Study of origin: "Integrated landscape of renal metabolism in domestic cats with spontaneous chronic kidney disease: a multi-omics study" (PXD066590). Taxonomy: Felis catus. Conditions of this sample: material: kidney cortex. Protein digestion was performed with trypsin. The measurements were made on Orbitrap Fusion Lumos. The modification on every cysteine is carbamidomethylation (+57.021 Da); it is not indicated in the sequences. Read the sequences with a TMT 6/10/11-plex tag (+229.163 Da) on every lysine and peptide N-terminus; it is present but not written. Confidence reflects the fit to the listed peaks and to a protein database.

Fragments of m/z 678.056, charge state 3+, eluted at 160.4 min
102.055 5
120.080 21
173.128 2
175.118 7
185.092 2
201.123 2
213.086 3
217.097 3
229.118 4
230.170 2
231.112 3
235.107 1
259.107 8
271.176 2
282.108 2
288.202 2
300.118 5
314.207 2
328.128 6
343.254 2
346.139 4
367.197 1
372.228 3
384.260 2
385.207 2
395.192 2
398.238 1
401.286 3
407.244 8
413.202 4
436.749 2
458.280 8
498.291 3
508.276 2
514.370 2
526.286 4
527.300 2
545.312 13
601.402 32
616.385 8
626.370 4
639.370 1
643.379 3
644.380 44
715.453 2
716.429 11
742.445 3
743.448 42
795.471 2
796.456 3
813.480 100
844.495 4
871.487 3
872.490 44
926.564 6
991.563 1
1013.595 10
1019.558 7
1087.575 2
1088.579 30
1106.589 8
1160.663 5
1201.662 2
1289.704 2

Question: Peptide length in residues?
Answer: The peptide has 16 residues.

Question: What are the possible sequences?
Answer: LDSVVEFSIPDSLLIR [almost certain]

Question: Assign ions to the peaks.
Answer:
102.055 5 imm E
120.080 21 imm F
173.128 2 int(SI-CO)
175.118 7 y1
185.092 2 int(PD-CO)
201.123 2 int(SI)
213.086 3 int(PD)
217.097 3 int(FS-H2O)
229.118 4 int(VE)
230.170 2 tag ion
231.112 3 ?
235.107 1 int(FS)
259.107 8 ?
271.176 2 y2-NH3
282.108 2 int(PDS-H2O)
288.202 2 y2
300.118 5 int(PDS)
314.207 2 int(SLL)
328.128 6 ?
343.254 2 b1
346.139 4 ?
367.197 1 ?
372.228 3 ?
384.260 2 y3-NH3
385.207 2 ?
395.192 2 ?
398.238 1 y7-H2O^2
401.286 3 y3
407.244 8 y7^2
413.202 4 int(SIPD)
436.749 2 ?
458.280 8 b2
498.291 3 y9-H2O^2
508.276 2 ?
514.370 2 y4
526.286 4 int(PDSLL)
527.300 2 b3-H2O
545.312 13 b3
601.402 32 y5
616.385 8 a4
626.370 4 b4-H2O
639.370 1 int(PDSLLI)
643.379 3 ?
644.380 44 b4
715.453 2 a5
716.429 11 y6
742.445 3 ?
743.448 42 b5
795.471 2 y7-H2O
796.456 3 y7-NH3
813.480 100 y7
844.495 4 a6
871.487 3 ?
872.490 44 b6
926.564 6 y8
991.563 1 a7
1013.595 10 y9
1019.558 7 b7
1087.575 2 ?
1088.579 30 b8-H2O
1106.589 8 b8
1160.663 5 y10
1201.662 2 b9-H2O
1289.704 2 y11

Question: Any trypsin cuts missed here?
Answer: None.